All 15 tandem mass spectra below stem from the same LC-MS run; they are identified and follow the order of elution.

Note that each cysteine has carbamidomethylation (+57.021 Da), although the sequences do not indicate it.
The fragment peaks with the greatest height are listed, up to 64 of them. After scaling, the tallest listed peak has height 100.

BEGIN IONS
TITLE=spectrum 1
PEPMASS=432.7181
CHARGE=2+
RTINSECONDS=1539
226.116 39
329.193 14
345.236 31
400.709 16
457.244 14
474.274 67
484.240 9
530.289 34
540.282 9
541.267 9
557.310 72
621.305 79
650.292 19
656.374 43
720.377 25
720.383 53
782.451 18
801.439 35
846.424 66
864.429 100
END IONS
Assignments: y4 = 474.274 | y5 +M(+15.99) = 621.305 | y6 +V = 720.377 | y4-NH3 = 457.244 | y6-CH4SO = 656.374 | b3-H2O = 226.116 | prec = 864.429
Top candidate: GSVM(+15.99)EGIR
Estimated confidence: very likely, 90%

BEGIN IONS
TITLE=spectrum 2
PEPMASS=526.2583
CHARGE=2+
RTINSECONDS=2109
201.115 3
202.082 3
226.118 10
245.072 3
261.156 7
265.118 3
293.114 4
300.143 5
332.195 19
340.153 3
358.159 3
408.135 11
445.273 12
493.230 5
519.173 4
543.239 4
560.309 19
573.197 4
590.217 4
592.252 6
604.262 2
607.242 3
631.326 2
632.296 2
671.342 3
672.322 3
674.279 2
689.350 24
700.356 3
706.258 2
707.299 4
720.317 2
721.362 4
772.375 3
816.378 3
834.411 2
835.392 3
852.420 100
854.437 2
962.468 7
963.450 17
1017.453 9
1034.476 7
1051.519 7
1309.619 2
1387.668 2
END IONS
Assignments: y2 +NK = 261.156 | y3 +A = 332.195 | y4 +I = 445.273 | y5 +D = 560.309 | y6 +E = 689.350 | y7 +Y = 852.420 | b5 = 607.242 | b6 +I = 720.317 | y6-H2O = 671.342 | y6-NH3 = 672.322 | y7-H2O = 834.411 | y7-NH3 = 835.392 | y8-H2O = 962.468 | y8-NH3 = 963.450 | b5-NH3 = 590.217 | YE-CO internal = 265.118 | YE internal = 293.114
Top candidate: AQYEDIANK
Estimated confidence: near certain, 99%

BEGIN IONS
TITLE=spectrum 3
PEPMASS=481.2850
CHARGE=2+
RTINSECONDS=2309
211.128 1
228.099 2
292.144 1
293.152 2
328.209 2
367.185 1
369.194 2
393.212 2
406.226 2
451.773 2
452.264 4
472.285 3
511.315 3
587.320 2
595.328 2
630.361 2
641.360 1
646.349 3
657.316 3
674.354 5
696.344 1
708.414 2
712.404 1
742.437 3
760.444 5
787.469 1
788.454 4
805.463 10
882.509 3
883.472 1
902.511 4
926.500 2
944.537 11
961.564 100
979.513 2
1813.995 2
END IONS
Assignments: y5 = 595.328 | y6 +L = 708.414 | y7 +P = 805.463 | b6 = 674.354 | prec-H2O++ = 472.285 | prec = 961.564
Top candidate: RPLSGYLR
Estimated confidence: very likely, 90%

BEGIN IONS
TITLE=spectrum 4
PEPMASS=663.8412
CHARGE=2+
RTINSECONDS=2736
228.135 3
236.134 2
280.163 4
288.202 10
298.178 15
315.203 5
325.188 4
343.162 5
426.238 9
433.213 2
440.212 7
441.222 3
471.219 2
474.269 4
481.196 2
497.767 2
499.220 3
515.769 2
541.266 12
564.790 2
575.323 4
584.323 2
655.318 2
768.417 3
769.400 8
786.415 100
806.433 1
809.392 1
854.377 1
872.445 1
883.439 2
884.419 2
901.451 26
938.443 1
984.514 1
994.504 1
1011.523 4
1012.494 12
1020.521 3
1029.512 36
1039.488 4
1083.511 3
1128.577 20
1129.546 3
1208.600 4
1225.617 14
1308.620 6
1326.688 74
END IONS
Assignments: y2 +IR = 288.202 | y4 +GE = 474.269 | y5 +T = 575.323 | y7 +PN = 786.415 | y8 +D = 901.451 | y9 +Q = 1029.512 | y10 +V = 1128.577 | y10++ = 564.790 | y11 +P = 1225.617 | b3 +TPV = 298.178 | b4 +Q = 426.238 | b5 +D = 541.266 | b10 = 1039.488 | y7-H2O = 768.417 | y7-NH3 = 769.400 | y8-H2O = 883.439 | y8-NH3 = 884.419 | y9-NH3 = 1012.494 | y11-NH3 = 1208.600 | b3-H2O = 280.163 | prec-NH3++ = 655.318 | VQ internal = 228.135 | PVQ internal = 325.188 | VQD internal = 343.162 | PNTGE internal = 499.220
Top candidate: TPVQDPNTGEIR
Estimated confidence: near certain, 99%

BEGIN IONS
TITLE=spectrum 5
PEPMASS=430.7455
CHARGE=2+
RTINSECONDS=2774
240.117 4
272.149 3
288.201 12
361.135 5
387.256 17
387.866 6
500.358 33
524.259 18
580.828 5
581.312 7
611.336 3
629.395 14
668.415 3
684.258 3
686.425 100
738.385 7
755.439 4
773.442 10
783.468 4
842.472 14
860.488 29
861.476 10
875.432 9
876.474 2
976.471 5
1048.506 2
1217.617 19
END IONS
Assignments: y2 +IR = 288.201 | y4 +LV = 500.358 | y5 +E = 629.395 | y6 +G = 686.425 | y7 +S = 773.442 | b4 = 361.135 | y6-H2O = 668.415 | y7-H2O = 755.439
Top candidate: SSGELVIR
Estimated confidence: near certain, 99%

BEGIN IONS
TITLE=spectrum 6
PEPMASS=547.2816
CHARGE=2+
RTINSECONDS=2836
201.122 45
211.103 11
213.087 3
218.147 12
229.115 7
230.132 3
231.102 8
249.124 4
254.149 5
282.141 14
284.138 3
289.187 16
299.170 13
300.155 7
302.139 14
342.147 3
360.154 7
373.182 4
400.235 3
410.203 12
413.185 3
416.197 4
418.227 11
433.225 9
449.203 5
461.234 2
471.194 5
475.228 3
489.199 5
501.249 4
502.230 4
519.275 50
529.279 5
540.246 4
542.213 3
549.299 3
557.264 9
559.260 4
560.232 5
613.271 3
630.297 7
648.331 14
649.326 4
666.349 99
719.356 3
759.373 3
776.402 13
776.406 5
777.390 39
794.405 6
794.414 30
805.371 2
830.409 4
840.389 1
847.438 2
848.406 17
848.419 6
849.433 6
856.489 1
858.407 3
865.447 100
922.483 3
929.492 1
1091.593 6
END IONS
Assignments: y2 +AK = 218.147 | y3 +A = 289.187 | y4 +E = 418.227 | y5 +T = 519.275 | y6 +F = 666.349 | y7 +Q = 794.405 | y8 +A = 865.447 | y8++ = 433.225 | b2 +EV = 229.115 | b3 +A = 300.155 | b7 = 805.371 | y6-H2O = 648.331 | y6-NH3 = 649.326 | y7-H2O = 776.402 | y7-NH3 = 777.390 | y8-H2O = 847.438 | y8-NH3 = 848.419 | b3-H2O = 282.141 | b4-H2O = 410.203 | b5-H2O = 557.264 | b8-H2O = 858.407 | a2 = 201.122 | FT internal = 249.124 | VAQ internal = 299.170 | FTEA internal = 449.203
Top candidate: EVAQFTEAAK
Estimated confidence: near certain, 99%

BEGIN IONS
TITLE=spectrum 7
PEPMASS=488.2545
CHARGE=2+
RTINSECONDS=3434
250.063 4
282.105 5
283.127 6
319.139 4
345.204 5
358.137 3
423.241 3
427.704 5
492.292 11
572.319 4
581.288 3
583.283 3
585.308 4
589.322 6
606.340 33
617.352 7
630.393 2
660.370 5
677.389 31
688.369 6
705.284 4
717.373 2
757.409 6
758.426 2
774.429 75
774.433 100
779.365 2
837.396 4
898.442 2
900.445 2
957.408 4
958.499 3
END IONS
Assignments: y4 = 492.292 | y5 +N = 606.340 | y7 +PA = 774.429 | y7-NH3 = 757.409 | b3-NH3 = 282.105 | NFG internal = 319.139
Top candidate: SNPANFGLR
Estimated confidence: very likely, 90%

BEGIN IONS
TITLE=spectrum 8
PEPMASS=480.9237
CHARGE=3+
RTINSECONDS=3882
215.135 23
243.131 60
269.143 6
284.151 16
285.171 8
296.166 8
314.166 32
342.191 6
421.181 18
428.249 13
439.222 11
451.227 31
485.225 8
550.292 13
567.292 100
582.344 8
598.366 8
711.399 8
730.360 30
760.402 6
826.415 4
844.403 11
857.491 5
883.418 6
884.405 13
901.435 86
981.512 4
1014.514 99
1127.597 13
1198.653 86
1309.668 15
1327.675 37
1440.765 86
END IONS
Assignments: y5 = 567.292 | y5++ = 284.151 | y6 +Y = 730.360 | y7 +N = 844.403 | y8 +G = 901.435 | y9 +I = 1014.514 | y10 +I = 1127.597 | y11 +A = 1198.653 | y12 +E = 1327.675 | b2 +IE = 243.131 | b7 = 711.399 | y8-H2O = 883.418 | y8-NH3 = 884.405 | y12-H2O = 1309.668 | b3-H2O = 296.166 | prec = 1440.765
Top candidate: IEAIIGNYPEGHK
Estimated confidence: near certain, 99%

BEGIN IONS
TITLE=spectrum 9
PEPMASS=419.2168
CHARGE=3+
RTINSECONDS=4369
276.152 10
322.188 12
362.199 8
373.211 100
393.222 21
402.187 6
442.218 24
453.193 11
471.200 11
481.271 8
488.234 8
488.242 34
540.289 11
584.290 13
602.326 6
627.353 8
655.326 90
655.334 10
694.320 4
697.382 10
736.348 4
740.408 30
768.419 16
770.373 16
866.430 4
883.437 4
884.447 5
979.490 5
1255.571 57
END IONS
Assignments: y2 +EK = 276.152 | y3 +P = 373.211 | y4 +D = 488.234 | b3 +ALH = 322.188 | b4 +A = 393.222 | b5 +F = 540.289 | b6 +D = 655.326 | b8 +LD = 883.437 | b8++ = 442.218 | y4-NH3 = 471.200 | y5-NH3 = 584.290
Top candidate: ALHAFDLDPEK
Estimated confidence: near certain, 99%

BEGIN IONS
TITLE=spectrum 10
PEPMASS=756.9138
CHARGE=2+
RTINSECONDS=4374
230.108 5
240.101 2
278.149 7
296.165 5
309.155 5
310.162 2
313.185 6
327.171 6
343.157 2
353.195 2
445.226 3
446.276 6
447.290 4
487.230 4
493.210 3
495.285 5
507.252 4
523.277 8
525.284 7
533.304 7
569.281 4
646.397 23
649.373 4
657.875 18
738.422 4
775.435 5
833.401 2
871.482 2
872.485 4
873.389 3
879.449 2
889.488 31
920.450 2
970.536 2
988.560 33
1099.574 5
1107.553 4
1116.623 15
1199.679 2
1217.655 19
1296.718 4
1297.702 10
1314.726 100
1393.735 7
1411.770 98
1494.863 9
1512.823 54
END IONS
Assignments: y4 = 446.276 | y5 +S = 533.304 | y6 +I = 646.397 | y7 +E = 775.435 | y8 +N = 889.488 | y9 +V = 988.560 | y10 +Q = 1116.623 | y11 +T = 1217.655 | y12 +P = 1314.726 | y12++ = 657.875 | y13 +P = 1411.770 | b3 +TPP = 296.165 | b5 +TQ = 525.284 | y8-H2O = 871.482 | y9-H2O = 970.536 | y10-NH3 = 1099.574 | y12-H2O = 1296.718 | y12-NH3 = 1297.702 | y13-H2O = 1393.735 | b3-H2O = 278.149 | b5-H2O = 507.252 | b11-NH3 = 1107.553 | prec = 1512.823 | PTQ internal = 327.171
Top candidate: TPPTQVNEISGTIR
Estimated confidence: near certain, 99%

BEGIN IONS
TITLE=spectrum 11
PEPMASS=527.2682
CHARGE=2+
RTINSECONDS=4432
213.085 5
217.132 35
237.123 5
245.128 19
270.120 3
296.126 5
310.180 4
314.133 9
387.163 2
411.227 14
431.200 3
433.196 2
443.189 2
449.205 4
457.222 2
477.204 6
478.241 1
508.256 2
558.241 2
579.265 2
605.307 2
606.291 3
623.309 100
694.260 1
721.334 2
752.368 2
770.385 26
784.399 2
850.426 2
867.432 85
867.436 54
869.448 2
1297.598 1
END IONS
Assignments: y2 +YK = 310.180 | y3 +T = 411.227 | y5 +PD = 623.309 | y6 +F = 770.385 | y7 +P = 867.432 | y6-H2O = 752.368 | PDTY internal = 477.204
Top candidate: SVPFPDTYK
Estimated confidence: near certain, 99%

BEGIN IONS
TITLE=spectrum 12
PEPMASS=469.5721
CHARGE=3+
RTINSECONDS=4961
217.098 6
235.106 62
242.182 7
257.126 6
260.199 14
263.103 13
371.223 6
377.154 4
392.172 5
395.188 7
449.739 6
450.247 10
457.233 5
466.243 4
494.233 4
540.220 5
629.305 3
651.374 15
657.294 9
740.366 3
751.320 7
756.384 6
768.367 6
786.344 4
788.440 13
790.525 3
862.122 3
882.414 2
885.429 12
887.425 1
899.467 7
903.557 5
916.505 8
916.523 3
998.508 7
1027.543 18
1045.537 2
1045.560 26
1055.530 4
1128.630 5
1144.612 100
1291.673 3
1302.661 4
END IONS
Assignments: y2 +LK = 260.199 | y5 +YVE = 651.374 | y6 +H = 788.440 | y7 +Q = 916.505 | y8 +E = 1045.537 | y9 +V = 1144.612 | y10 +F = 1291.673 | b2 +DF = 263.103 | y3-H2O = 371.223 | y7-NH3 = 899.467 | y7-H2O++ = 449.739 | y8-H2O = 1027.543 | a2 = 235.106
Top candidate: DFVEQHYVELK
Estimated confidence: near certain, 99%

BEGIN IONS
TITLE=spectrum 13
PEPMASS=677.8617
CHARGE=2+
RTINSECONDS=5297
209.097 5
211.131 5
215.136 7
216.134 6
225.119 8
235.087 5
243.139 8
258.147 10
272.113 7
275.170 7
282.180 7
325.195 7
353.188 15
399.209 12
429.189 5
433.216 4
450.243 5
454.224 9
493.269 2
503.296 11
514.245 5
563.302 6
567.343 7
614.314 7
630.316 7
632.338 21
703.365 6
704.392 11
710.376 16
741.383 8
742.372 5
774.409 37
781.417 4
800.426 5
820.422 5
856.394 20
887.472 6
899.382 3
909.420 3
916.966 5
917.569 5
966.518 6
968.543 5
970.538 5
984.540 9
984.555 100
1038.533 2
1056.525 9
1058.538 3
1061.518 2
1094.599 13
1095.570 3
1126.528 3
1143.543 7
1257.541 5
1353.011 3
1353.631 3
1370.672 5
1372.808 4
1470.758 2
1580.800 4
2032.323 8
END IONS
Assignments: y2 +QK = 275.170 | y6 = 703.365 | y7 +A = 774.409 | y8 +I = 887.472 | y9 +P = 984.540 | y2-NH3 = 258.147 | y5-H2O = 614.314 | y9-H2O = 966.518 | y10-H2O = 1094.599 | y10-NH3 = 1095.570 | b3-H2O = 353.188 | b4-H2O = 450.243 | a2 = 215.136
Top candidate: ELQPIAAELDQK
Estimated confidence: very likely, 90%

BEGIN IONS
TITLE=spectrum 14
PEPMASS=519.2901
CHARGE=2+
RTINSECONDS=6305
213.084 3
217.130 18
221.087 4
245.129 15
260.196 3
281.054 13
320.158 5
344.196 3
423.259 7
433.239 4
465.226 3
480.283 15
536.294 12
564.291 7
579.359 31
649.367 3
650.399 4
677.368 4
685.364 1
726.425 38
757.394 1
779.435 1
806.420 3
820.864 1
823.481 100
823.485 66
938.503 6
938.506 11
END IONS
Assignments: y2 +LK = 260.196 | y3 +Y = 423.259 | y4 +G = 480.283 | y5 +V = 579.359 | y6 +F = 726.425 | y7 +P = 823.481 | y8 +D = 938.503 | PF internal = 245.129 | PFV internal = 344.196 | PFVGYL internal = 677.368
Top candidate: VDPFVGYLK
Estimated confidence: near certain, 99%

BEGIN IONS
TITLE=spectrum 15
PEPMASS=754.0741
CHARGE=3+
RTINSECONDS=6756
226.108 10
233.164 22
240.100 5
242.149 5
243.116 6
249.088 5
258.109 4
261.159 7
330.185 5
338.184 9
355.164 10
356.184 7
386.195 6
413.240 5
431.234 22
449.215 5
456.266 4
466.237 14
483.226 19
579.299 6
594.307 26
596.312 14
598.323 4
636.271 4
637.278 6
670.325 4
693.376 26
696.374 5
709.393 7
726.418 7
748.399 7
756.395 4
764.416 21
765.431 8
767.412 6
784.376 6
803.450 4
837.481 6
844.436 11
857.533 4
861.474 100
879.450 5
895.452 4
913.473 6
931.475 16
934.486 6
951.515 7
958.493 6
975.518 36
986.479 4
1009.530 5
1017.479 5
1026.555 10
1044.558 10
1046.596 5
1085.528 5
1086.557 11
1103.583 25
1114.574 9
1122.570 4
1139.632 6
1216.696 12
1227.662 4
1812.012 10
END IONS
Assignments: y2 +YR = 338.184 | y3 +Q = 466.237 | y4 +Q = 594.307 | y5 +V = 693.376 | y6 +A = 764.416 | y7 +P = 861.474 | y7++ = 431.234 | y8 +N = 975.518 | y9 +Q = 1103.583 | b2 +FI = 261.159 | b8 = 931.475 | b9 +I = 1044.558 | y3-NH3 = 449.215 | y7-NH3 = 844.436 | y8-NH3 = 958.493 | y9-NH3 = 1086.557 | b3-H2O = 330.185 | b9-H2O = 1026.555 | b10-H2O = 1139.632 | a2 = 233.164 | prec-NH3+++ = 748.399 | PQE internal = 355.164 | PQEQ internal = 483.226 | PQEQI internal = 596.312 | PQEQIL internal = 709.393
Top candidate: FISTPQEQILQNPAVQQYR
Estimated confidence: very likely, 90%

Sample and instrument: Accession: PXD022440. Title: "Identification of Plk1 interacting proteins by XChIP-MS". The origin of the sample is Xenopus laevis. Formaldehyde cross-linked nuclei, sonication, immunoprecipitation with anti-Plk1 or pre-immune serum on protein A Sepharose, short SDS-PAGE, in-gel trypsin digestion; nanoRSLC C18 75 cm, 180 min gradient, TripleTOF 4600, DDA top 20 CID. The sample: material: chromatin immunoprecipitate from sperm nuclei replicated in egg extract; extract: formaldehyde cross-linked chromatin immunoprecipitation, in-gel tryptic digest. Enzymatic digestion was performed using trypsin. Recorded on TripleTOF 4600.